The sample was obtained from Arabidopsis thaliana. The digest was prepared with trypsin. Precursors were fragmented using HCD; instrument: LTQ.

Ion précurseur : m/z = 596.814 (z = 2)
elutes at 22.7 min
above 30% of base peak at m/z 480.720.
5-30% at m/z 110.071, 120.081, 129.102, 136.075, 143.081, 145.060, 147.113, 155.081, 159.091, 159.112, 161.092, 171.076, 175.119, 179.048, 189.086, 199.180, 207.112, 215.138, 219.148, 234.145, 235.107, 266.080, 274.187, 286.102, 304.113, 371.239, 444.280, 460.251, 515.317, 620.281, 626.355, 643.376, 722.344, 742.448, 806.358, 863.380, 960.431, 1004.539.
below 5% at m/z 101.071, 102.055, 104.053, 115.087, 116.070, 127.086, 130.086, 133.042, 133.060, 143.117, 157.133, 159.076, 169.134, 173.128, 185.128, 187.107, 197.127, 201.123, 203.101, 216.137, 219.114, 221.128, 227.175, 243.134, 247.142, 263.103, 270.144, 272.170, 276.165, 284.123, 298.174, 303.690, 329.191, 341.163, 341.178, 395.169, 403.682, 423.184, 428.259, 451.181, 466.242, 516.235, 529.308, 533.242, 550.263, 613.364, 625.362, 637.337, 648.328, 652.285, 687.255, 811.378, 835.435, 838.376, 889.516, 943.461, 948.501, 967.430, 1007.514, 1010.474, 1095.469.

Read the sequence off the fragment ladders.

Taking the precursor at m/z 596.814 with its charge of 2+, we get a neutral mass of 1191.613 Da.

Take water plus a proton (19.018) as the start and read the y series from the C-terminus:
y1 147.113: +128.095 = K
y2 234.145: +87.032 = S
y4 444.280: +210.135 = tentatively L/I + P, order unknown
y5 515.317: +71.037 = A
y6 643.376: +128.059 = Q
y7 742.448: +99.072 = V
y8 889.516: +147.068 = F
y9 1004.539: +115.023 = D
Remainder from the last y ion to MH+: 188.08 = tentatively G + M, or S + T, order unknown

Start at 1.007 (a proton) and follow the b series from the N-terminus:
b2 189.086: +188.079 = tentatively G + M, or S + T, order unknown
b3 304.113: +115.027 = D
b4 451.181: +147.068 = F

So far the sequence reads (188.079 Da)DFVQA(210.135 Da)SK, with masses in place of the unread parts.

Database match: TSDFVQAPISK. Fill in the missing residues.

TS accounts for the 188.079 gap (calc. 188.080).
PI accounts for the 210.135 gap (calc. 210.137).
The peptide's calculated mass is 1191.614 Da.

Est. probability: 0.99
Matched peaks: immonium Q = 101.071; immonium F = 120.081; y1-H2O = 129.102; y1-NH3 = 130.086; y1 = 147.113; a2 = 161.092; b2-H2O = 171.076; b2 = 189.086; y2-H2O = 216.137; y2 = 234.145; b3-H2O = 286.102; PIS internal = 298.174; b3 = 304.113; a4 = 423.184; y4 = 444.280; b4 = 451.181; y5 = 515.317; y6-H2O = 625.362; y6-NH3 = 626.355; y6 = 643.376; y7 = 742.448; y8 = 889.516; y9 = 1004.539